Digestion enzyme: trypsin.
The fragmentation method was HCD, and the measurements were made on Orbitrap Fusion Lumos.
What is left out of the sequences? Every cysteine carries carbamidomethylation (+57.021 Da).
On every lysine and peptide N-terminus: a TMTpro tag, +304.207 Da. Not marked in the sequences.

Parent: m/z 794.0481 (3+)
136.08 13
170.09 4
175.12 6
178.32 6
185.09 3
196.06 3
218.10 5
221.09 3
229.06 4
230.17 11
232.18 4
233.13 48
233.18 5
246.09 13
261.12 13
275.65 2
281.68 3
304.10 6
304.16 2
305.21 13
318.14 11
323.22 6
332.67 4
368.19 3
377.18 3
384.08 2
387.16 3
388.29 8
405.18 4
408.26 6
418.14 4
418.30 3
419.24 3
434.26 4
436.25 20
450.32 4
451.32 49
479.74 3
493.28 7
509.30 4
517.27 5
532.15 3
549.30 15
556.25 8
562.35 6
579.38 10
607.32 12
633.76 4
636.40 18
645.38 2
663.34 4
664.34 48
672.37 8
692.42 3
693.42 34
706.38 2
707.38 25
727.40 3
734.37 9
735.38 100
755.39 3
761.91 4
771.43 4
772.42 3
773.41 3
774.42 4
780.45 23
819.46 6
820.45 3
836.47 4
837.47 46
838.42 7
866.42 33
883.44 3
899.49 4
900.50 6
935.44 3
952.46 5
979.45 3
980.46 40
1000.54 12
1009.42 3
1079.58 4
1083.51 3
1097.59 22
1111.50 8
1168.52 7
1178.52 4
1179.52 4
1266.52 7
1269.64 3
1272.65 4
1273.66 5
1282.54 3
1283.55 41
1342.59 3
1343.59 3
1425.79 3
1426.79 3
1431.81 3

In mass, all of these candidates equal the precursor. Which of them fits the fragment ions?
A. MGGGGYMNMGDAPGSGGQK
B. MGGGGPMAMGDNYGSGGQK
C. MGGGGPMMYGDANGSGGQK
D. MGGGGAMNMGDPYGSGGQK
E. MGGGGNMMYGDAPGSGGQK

D, namely MGGGGAMNMGDPYGSGGQK. Matching b and y ions: 11 for A, 12 for B, 11 for C, 21 for D and 11 for E.

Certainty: confident
Interpreted peaks:
  451.32 y1
  579.38 y2
  636.40 y3
  693.42 y4
  780.45 y5
  837.47 y6
  419.24 y6²⁺
  1000.54 y7
  1097.59 y8
  549.30 y8²⁺
  1269.64 y10
  436.25 b1
  493.28 b2
  607.32 b4
  664.34 b5
  735.38 b6
  866.42 b7
  980.46 b8
  1111.50 b9
  1168.52 b10
  1283.55 b11
  562.35 y2-NH3
  281.68 y2-NH3²⁺
  819.46 y6-H2O
  820.45 y6-NH3
  1079.58 y8-H2O
  1266.52 b11-NH3
  408.26 a1
  707.38 a6
  838.42 a7
  952.46 a8
  1083.51 a9
  218.10 int(MN-CO)
  221.09 int(YG)
  233.13 int(PY-CO)
  246.09 int(MN)
  261.12 int(PY)
  304.10 int(MGD)
  318.14 int(PYG)
  405.18 int(PYGS)
  418.14 int(NMGD)
  136.08 imm(Y)
  305.21 intact tag